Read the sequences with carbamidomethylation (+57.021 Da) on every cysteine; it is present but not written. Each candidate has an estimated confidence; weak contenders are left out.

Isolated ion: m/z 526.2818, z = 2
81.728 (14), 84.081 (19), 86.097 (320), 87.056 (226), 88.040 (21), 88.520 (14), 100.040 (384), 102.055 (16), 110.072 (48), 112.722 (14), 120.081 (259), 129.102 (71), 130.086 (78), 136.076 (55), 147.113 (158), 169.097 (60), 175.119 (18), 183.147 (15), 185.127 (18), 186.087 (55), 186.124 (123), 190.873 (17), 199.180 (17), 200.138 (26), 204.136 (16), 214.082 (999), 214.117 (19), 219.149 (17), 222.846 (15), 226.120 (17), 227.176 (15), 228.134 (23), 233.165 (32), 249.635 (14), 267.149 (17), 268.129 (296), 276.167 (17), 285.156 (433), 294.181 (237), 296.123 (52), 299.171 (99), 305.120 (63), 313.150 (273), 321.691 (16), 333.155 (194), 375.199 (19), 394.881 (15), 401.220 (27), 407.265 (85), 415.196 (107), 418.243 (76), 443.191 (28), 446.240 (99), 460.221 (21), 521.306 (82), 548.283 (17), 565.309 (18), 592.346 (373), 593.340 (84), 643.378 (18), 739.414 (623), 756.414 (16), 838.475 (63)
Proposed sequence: [Acetyl]-GNVFANLFK - 99%
Formula: C50H74N12O13; Mass error: -0.7 ppm; Intensity explained: 81%; Cleavages seen: 8 of 8; Observed mass: 1050.549 Da; Order taken from the database: none
What each peak is: y1 +K at 147.113; y2 +F at 294.181; y3 +L at 407.265; y4 +N at 521.306; y5 +A at 592.346; y6 +F at 739.414; y7 +V at 838.475; b1 +[Acetyl]-G at 100.040; b2 +N at 214.082; b3 +V at 313.150; b4 +F at 460.221; y1-H2O at 129.102; y1-NH3 at 130.086; b3-NH3 at 296.123; b4-NH3 at 443.191; a2 at 186.087; a3 at 285.156; internal-NV-CO at 186.124; internal-NL-CO at 200.138; internal-NV at 214.117; internal-NL at 228.134; internal-ANL at 299.171; internal-FAN at 333.155; internal-FANL at 446.240; imm K-NH3 at 84.081; imm L/I at 86.097; imm N at 87.056; imm F at 120.081

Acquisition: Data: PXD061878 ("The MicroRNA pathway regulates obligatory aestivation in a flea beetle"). Organism(s): Psylliodes chrysocephalus. Sample details: material: whole body, adult females (pool of 4). Peptides were generated by digestion with trypsin. Note that the data were acquired on Q Exactive with HCD fragmentation.